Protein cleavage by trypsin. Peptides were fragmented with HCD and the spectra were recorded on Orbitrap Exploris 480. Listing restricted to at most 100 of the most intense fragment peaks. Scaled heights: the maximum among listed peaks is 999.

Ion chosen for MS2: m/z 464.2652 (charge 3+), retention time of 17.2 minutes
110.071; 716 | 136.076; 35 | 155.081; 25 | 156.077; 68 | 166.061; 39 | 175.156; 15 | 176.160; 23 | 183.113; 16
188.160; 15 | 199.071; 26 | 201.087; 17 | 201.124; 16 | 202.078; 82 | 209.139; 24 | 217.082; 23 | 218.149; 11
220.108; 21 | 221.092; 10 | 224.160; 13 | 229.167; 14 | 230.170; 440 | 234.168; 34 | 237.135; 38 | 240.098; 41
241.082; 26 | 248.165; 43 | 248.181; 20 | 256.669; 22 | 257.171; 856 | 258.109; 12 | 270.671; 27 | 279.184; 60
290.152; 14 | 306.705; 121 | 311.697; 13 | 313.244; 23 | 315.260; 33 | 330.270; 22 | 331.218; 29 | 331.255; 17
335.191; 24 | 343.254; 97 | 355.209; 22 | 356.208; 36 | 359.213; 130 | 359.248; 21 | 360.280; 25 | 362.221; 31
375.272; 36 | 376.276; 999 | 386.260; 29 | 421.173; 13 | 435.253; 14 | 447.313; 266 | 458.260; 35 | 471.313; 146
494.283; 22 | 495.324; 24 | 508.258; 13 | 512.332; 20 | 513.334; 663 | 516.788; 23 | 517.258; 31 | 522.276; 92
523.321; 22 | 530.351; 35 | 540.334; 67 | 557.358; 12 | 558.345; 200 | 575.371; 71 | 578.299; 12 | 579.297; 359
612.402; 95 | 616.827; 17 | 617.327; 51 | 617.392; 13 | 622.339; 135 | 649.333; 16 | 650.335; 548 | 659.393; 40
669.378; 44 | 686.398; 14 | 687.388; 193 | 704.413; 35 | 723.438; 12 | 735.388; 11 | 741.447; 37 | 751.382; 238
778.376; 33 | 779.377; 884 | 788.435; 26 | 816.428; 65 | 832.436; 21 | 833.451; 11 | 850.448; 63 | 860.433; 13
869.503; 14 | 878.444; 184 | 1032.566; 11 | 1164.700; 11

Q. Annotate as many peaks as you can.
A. Imm-H = 110.071, Imm-Y = 136.076, int AE = 201.087, int VH-CO = 209.139, int YG = 221.092, whole tag = 230.170, int VH = 237.135, int GAE-H2O = 240.098, y2^2 = 257.171, int GAE = 258.109, y3^2 = 306.705, a1 = 331.218, b1 = 359.213, y1-NH3 = 359.248, y4-H2O^2 = 362.221, y1 = 376.276, int YGAE = 421.173, y6^2 = 435.253, p-H2O^3 = 458.260, a2 = 494.283, y2-H2O = 495.324, b7^2 = 508.258, y2 = 513.334, y7^2 = 516.788, b2 = 522.276, b3 = 579.297, y3 = 612.402, a4 = 622.339, b4 = 650.335, y4-H2O = 723.438, y4 = 741.447, a5 = 751.382, b5 = 779.377, a6 = 850.448, b6-H2O = 860.433, y6 = 869.503, b6 = 878.444, y7 = 1032.566

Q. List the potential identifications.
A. {"(+229.16)-EYGAEVHK(+229.16)": "highly likely, 90%"}

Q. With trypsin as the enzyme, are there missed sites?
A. Zero.